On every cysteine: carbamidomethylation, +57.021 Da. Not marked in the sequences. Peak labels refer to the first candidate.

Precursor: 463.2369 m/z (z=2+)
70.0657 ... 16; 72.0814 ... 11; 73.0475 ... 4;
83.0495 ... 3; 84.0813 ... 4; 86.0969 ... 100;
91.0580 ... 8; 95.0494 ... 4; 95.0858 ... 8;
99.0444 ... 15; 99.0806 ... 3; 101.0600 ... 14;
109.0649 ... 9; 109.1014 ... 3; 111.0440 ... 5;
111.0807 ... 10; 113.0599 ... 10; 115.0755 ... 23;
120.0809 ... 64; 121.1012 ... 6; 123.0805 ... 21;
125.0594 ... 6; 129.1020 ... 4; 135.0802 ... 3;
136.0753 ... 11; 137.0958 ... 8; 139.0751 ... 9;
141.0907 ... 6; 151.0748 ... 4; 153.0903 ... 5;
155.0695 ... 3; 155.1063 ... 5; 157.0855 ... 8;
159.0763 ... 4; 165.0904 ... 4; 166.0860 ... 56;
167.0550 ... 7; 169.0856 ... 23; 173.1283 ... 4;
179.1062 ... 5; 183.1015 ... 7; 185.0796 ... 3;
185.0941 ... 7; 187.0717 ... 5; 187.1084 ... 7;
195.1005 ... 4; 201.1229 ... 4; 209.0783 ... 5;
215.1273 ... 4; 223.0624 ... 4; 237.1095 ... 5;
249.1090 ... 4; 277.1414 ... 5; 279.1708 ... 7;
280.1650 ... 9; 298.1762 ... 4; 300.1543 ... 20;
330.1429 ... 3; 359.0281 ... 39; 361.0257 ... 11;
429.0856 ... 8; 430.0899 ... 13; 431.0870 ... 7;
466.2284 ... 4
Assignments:
| m/z | ion |
|---|---|
| 166.0860 | y1 |
| 279.1708 | y2 |
| 187.0717 | b2 |
| 300.1543 | b3 |
| 159.0763 | a2 |
| 173.1283 | int SL-CO |
| 185.0941 | int PS |
| 201.1229 | int SL |
| 280.1650 | int PSL-H2O |
| 298.1762 | int PSL |
| 70.0657 | immonium P |
| 86.0969 | immonium L/I |
| 120.0809 | immonium F |
| 136.0753 | immonium Y |
Putative peptide: ADIYPSLF, 80% or something unlisted, 20%

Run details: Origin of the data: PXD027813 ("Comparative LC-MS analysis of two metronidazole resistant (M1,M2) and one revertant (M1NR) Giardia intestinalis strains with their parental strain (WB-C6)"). The origin of the sample is Giardia lamblia ATCC 50803. Enzyme: trypsin. The spectra come from Q Exactive Plus, and fragmentation was by HCD.